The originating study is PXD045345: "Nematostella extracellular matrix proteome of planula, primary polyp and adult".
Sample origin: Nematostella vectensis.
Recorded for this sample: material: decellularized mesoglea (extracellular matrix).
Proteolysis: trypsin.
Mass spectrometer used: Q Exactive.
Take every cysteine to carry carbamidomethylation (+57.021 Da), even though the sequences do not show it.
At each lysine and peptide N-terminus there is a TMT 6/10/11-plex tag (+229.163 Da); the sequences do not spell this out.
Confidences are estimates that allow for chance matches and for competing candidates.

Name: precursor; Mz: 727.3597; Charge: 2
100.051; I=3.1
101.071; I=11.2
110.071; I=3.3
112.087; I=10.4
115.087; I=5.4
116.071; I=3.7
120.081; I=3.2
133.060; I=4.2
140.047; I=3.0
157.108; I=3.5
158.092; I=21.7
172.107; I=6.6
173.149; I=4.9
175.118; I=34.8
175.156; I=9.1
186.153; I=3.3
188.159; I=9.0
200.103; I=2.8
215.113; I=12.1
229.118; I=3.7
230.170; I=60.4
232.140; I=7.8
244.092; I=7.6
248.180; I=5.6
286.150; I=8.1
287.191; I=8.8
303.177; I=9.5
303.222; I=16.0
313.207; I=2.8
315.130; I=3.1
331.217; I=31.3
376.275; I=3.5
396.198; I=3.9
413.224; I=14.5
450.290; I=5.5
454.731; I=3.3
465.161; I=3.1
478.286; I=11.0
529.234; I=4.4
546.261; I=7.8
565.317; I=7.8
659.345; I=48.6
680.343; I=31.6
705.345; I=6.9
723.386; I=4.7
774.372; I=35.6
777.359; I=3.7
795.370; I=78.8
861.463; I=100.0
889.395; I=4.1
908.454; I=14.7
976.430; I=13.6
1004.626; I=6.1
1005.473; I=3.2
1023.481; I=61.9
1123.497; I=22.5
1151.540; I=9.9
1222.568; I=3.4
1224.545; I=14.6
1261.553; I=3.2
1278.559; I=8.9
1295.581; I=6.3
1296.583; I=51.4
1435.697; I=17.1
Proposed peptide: TFSDDIDQAGR [99%]
Mods: only the fixed ones; Chemical formula: C58[13C]4H97N16[15N]O23; Calculated monoisotopic mass: 1452.7048 Da; Precursor error: +0.0 ppm; Explained intensity: 68%; Cleavages seen: 10 of 10; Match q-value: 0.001; Protein's organism: Nematostella vectensis; Neutral mass: 1452.705 Da; Cleavage: one end was not made by the enzyme; Residues the ladder does not order: none
Peaks accounted for:
* 101.071 = Q immonium
* 112.087 = R-17 immonium
* 120.081 = F immonium
* 157.108 = y1-18
* 158.092 = y1-17
* 172.107 = int(QA-28)
* 175.118 = y1
* 200.103 = int(QA)
* 215.113 = y2-17
* 229.118 = int(DI)
* 230.170 = tag ion
* 232.140 = y2
* 244.092 = int(DQ)
* 286.150 = y3-17
* 303.177 = y3
* 303.222 = a1
* 315.130 = int(DQA)
* 331.217 = b1
* 413.224 = y4-18
* 450.290 = a2
* 465.161 = int(FSDD)
* 478.286 = b2
* 529.234 = y5-17
* 546.261 = y5
* 565.317 = b3
* 659.345 = y6
* 680.343 = b4
* 774.372 = y7
* 777.359 = b5-18
* 795.370 = b5
* 889.395 = y8
* 908.454 = b6
* 976.430 = y9
* 1005.473 = b7-18
* 1023.481 = b7
* 1123.497 = y10
* 1151.540 = b8
* 1222.568 = b9